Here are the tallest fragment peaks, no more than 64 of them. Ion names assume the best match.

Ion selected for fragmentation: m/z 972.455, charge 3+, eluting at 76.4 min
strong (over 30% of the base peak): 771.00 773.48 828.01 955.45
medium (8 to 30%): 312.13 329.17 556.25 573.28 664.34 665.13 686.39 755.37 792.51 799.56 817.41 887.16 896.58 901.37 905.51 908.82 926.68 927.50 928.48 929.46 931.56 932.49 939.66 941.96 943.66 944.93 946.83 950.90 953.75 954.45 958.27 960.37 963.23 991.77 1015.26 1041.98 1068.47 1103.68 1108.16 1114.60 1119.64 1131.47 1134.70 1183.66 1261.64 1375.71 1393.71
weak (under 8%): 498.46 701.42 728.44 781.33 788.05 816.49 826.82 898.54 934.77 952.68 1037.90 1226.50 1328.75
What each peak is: 664.34 (y6), 792.51 (y7 +Q), 905.51 (y8 +I), 1068.47 (y9 +Y), 1328.75 (y11 +PY), 771.00 (y13(2+) +PD), 828.01 (y14(2+) +N), 901.37 (y15(2+) +F), 958.27 (y16(2+) +L), 1015.26 (y17(2+) +N), 1108.16 (y19(2+) +AD), 701.42 (b6), 1114.60 (b10), 1261.64 (b11 +F), 1375.71 (b12 +N), 1183.66 (b21(2+)), 755.37 (b7-NH3)
Top candidate: NVMEQVADNLFNPDPYYIQGGDM[Oxidation]IR
Match confidence: good, 90%
Close rivals: none in contention
PTMs: oxidation on M23; Chemical formula: C127H191N33O42S2; Explained intensity: 29%; Backbone bonds with an ion: 12 of 24; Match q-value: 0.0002; Order not shown by the fragments: N1-V6, A7-D8, P13-D14, P15-Y16, D22-R25

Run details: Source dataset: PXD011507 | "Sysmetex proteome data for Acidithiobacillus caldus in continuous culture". Taxonomy: Acidithiobacillus caldus. The sample: strain: DSM 8584; genome: GCF_000175575.2; setting: axenic continuous culture, 38 °C; medium: Mackintosh basal salt medium with 5 mM potassium tetrathionate, pH 2.0. Protein cleavage by trypsin. Note that the data were acquired on LTQ Orbitrap Elite with CID fragmentation. Low-resolution MS/MS; allow 0.5 m/z on fragment masses.